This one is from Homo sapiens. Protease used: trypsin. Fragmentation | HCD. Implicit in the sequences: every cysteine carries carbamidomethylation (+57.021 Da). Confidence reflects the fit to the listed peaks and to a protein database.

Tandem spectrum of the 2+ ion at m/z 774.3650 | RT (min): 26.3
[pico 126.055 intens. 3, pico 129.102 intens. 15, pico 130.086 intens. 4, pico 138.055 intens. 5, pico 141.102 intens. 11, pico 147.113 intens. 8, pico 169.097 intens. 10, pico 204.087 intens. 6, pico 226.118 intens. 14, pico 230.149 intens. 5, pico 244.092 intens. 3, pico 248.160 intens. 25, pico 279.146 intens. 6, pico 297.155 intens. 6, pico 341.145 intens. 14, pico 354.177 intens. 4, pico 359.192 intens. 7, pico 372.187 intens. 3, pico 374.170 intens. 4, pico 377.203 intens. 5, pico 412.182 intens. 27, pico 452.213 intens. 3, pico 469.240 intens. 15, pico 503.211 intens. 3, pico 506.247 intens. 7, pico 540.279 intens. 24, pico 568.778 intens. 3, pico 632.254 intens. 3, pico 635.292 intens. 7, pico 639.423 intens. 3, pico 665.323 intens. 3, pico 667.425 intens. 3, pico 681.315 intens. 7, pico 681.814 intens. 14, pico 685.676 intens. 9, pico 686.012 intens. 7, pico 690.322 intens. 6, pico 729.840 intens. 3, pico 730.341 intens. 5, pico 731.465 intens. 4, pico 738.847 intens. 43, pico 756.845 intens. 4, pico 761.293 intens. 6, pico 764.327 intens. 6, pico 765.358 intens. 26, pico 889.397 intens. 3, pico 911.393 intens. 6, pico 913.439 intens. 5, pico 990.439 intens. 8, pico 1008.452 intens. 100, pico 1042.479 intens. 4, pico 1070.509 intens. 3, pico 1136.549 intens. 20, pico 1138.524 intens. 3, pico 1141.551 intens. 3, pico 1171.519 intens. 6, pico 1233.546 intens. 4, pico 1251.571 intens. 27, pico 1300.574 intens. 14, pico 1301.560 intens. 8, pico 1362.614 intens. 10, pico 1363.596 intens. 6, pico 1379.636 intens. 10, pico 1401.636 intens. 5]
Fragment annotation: y1 +K = 147.113; y2 +T = 248.160; y3 +E = 377.203; y4 +E = 506.247; y5 +E = 635.292; y6 +E = 764.327; y7 +F = 911.393; y8 +P = 1008.452; y9 +K = 1136.549; y9++ = 568.778; y10 +D = 1251.571; y11 +Q = 1379.636; y11++ = 690.322; y12++ +P = 738.847; b2 +AP = 169.097; b3 +Q = 297.155; b4 +D = 412.182; b5 +K = 540.279; b8 +PFE = 913.439; b9 +E = 1042.479; b10 +E = 1171.519; b11 +E = 1300.574; y1-H2O = 129.102; y1-NH3 = 130.086; y2-H2O = 230.149; y3-H2O = 359.192; y8-H2O = 990.439; y11-NH3 = 1362.614; y11-H2O++ = 681.315; y11-NH3++ = 681.814; y12-H2O++ = 729.840; y12-NH3++ = 730.341; b3-H2O = 279.146; a2 = 141.102; prec-H2O++ = 765.358; internal PQ = 226.118; internal QD = 244.092; internal PQD = 341.145; internal QDK = 372.187; internal PFE = 374.170; internal PQDK = 469.240; internal PFEE = 503.211; internal PFEEE = 632.254
ID: APQDKPFEEEETK
Confidence: very high, 99%
PTMs: none
Monoisotopic mass: 1546.7151 Da
Error: +0.2 ppm
Bonds covered: 12 of 12
Protein match: Zinc finger and BTB domain-containing protein 38 (ZBTB38, Q8NAP3)
Precursor neutral mass: 1546.715 Da
Residues the ladder does not order: none